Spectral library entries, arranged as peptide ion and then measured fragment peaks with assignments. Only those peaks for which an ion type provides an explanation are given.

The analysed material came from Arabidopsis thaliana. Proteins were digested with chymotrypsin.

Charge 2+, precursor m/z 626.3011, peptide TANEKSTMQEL
1) 243.133 [18.2] = y2-H2O
2) 416.177 [16.4] = b4
3) 527.246 [10.6] = b5-NH3
4) 617.791 [9.3] = parent-NH3^2+
5) 631.306 [23.1] = b6
6) 714.342 [22.6] = b7-H2O
7) 715.324 [9.3] = b7-NH3
8) 732.354 [40.3] = b7
9) 836.419 [14.0] = y7
10) 845.377 [41.9] = b8-H2O
11) 863.395 [75.4] = b8
12) 973.433 [14.4] = b9-H2O
13) 991.452 [100.0] = b9
14) 1079.504 [26.0] = y9
15) 1120.494 [37.8] = b10
Posterior probability: 99%

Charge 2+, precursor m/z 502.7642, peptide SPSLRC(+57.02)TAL
1) 392.697 [10.1] = b7-H2O^2+
2) 541.311 [4.8] = b5
3) 614.309 [3.8] = int. PSLRC(+57.02)
4) 620.319 [15.6] = y5
5) 673.344 [4.5] = a6
6) 701.343 [7.3] = b6
7) 715.356 [13.5] = int. PSLRC(+57.02)T
8) 733.403 [21.7] = y6
9) 774.396 [17.4] = a7
10) 784.381 [10.6] = b7-H2O
11) 802.391 [24.9] = b7
12) 802.423 [3.9] = y7-H2O
13) 820.436 [100.0] = y7
14) 845.432 [16.1] = a8
15) 855.417 [4.3] = b8-H2O
16) 873.427 [24.8] = b8
17) 899.478 [3.7] = y8-H2O
18) 917.490 [43.4] = y8
19) 1004.526 [8.5] = parent
Posterior probability: 99%